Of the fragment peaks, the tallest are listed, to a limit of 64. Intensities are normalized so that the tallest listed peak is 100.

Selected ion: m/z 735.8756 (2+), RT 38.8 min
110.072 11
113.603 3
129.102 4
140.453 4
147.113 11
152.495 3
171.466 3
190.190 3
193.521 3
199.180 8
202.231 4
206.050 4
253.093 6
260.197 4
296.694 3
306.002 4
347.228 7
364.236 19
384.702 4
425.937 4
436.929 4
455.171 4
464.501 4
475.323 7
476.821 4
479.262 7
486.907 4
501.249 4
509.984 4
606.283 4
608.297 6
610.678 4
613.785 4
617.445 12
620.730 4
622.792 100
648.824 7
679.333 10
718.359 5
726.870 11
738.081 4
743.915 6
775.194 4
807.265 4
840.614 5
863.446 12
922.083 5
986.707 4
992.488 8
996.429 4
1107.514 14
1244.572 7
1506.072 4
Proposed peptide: LLHDEASDDKSIK
Confidence: 99%
Lower-ranked matches: none
Calculated mass: 1469.7362 Da
Matched intensity: 66%
Cleavages seen: 9 of 12
Protein: RE24907p (Saf-B, Q8IGV1)
Position in protein: 248-260
Organism: Drosophila melanogaster
Peaks accounted for: 110.07 [H immonium], 129.10 [y1-H2O], 147.11 [y1], 199.18 [a2], 253.09 [internal-HD], 260.20 [y2], 347.23 [y3], 364.24 [b3], 475.32 [y4], 479.26 [b4], 606.28 [b11²⁺], 608.30 [b5], 613.79 [y11-H2O²⁺], 622.79 [y11²⁺], 679.33 [b6], 726.87 [prec-H2O²⁺], 863.45 [y8], 992.49 [y9], 996.43 [b9], 1107.51 [y10], 1244.57 [y11]

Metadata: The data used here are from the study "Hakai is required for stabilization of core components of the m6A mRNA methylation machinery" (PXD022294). The sample analysed here came from Drosophila melanogaster. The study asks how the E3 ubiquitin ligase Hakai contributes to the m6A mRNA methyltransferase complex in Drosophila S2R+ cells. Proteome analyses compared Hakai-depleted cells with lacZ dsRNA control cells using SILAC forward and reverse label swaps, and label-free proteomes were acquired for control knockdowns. Sample details: strain: S2R+; material: cells; genotype: control knockdown (lacZ dsRNA). Digestion of the proteins employed trypsin. How were the spectra acquired? On Q Exactive Plus, using HCD.